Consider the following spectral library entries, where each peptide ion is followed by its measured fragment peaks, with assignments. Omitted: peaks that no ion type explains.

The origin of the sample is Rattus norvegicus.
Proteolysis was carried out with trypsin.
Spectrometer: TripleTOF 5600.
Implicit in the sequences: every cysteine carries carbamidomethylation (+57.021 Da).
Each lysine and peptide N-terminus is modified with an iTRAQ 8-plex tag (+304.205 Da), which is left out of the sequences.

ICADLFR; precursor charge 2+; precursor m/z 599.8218
158.095[0.24] (y1-17);
175.120[0.31] (y1);
305.157[0.21] (y2-17);
322.192[0.16] (y2);
347.099[0.48] (CAD internal);
390.305[0.14] (a1);
418.294[0.47] (b1);
435.270[1.00] (y3);
550.302[0.16] (y4);
578.325[0.11] (b2);
621.326[0.20] (y5);
764.400[0.31] (b4);
781.364[0.26] (y6);
877.467[0.14] (b5)
Assignment confidence: highly likely
Other possibilities: LCADLFR	less likely

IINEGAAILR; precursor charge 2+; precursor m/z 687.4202
175.122[0.43] (y1);
200.103[0.14] (GAA internal);
271.179[0.22] (y2-17);
288.203[1.00] (y2);
372.149[0.22] (NEGA internal);
390.302[0.15] (a1);
418.291[0.63] (b1);
531.379[0.09] (b2);
729.421[0.16] (y7);
826.439[0.13] (y8-17);
843.482[0.11] (y8);
956.556[0.56] (y9);
1069.621[0.61] (b8-17)
Assignment confidence: almost certain

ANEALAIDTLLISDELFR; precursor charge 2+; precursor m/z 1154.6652
175.118[0.38] (y1);
305.213[0.28] (tag ion);
376.254[0.71] (b1);
435.262[0.46] (y3);
490.281[0.41] (b2);
564.304[0.54] (y4);
619.328[1.00] (b3);
690.354[0.68] (b4);
766.388[0.16] (y6);
874.511[0.48] (b6);
969.550[0.18] (b7-18);
987.571[0.18] (b7);
1105.605[0.16] (y9);
1188.655[0.16] (y10-18);
1206.657[0.23] (y10);
1316.736[0.16] (b10)
Assignment confidence: almost certain